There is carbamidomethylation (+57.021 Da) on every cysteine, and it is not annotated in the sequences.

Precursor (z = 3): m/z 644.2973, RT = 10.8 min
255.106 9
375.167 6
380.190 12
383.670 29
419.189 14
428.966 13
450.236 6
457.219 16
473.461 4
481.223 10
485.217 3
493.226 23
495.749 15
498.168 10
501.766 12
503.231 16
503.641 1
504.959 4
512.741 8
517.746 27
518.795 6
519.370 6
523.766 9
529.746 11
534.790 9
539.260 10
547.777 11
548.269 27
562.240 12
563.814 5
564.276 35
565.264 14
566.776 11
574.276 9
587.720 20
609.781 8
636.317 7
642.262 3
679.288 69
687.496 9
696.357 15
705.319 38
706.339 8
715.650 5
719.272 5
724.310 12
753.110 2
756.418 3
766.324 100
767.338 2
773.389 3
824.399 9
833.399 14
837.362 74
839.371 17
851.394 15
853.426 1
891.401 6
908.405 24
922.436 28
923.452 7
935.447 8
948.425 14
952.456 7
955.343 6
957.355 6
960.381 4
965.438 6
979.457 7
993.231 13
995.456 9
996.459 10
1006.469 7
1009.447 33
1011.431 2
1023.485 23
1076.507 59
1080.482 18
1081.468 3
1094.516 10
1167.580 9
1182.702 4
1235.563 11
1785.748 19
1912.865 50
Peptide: SRAYSASQATAASN[+0.9840]GASSSR
Confidence in the match: 0.90
PTMs: deamidation on N14
Chemical formula: C75H123N27O33
Theoretical neutral mass: 1929.8777 Da
Mass error: -3.9 ppm
Explained intensity: 52%
Cleavages seen: 9 of 19
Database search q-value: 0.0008
Source protein: Fibroin 2A (A0A8K1SRZ6)
Location: 1132-1151
Precursor neutral mass: 1929.870 Da
Residues the ladder does not order: S1-S5, S7-Q8, G15-R20
Fragment assignments:
y8 766.32
y9 837.36
y7 679.29
b11-18 1076.51
b7-18 705.32
y6 564.28
y11 1009.45
y8^2 383.67
b9 922.44
y10 908.41
b10 1023.49
y12 1080.48
b10-18^2 503.23
b8 851.39
b8-18 833.40
y9^2 419.19
b5 565.26
b13-17 1235.56
b11 1094.52
b11-17^2 539.26
b12-18^2 574.28
b10-17 1006.47
b6 636.32

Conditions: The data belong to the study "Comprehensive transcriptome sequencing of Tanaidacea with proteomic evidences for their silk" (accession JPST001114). The sample material stems from Zeuxo ezoensis. Proteins were proteolysed with trypsin. Spectra from timsTOF Pro.